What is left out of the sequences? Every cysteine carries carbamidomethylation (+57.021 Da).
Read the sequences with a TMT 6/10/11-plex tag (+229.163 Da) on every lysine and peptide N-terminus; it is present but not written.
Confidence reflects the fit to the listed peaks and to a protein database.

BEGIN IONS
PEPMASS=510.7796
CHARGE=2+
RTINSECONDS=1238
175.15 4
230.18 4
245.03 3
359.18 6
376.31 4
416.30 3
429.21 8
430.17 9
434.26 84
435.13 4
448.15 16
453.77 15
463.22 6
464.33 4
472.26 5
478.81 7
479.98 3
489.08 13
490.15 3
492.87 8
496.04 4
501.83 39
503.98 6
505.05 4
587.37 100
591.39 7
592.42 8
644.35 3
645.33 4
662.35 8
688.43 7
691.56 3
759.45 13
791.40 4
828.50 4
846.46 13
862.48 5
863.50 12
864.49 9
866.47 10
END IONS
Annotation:
y1 +R 175.15
y4 +TAS 434.26
y6 +LD 662.35
b1 +E 359.18
b2 +L 472.26
b3 +D 587.37
b4 +T 688.43
b5 +A 759.45
b6 +S 846.46
y4-H2O 416.30
y6-H2O 644.35
y6-NH3 645.33
b6-H2O 828.50
prec-H2O++ 501.83
y4 iso1 435.13
Suggested sequence: ELDTASR
Reliability: fair
Also possible: EIDTASR, speculative
Observed mass: 1019.545 Da

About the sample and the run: The sample was obtained from Homo sapiens. Conditions of this sample: fraction: 5. The protein sample was treated with trypsin for digestion. Acquisition details: instrument Orbitrap Fusion Lumos, fragmentation CID. Low-resolution MS/MS; allow 0.5 m/z on fragment masses.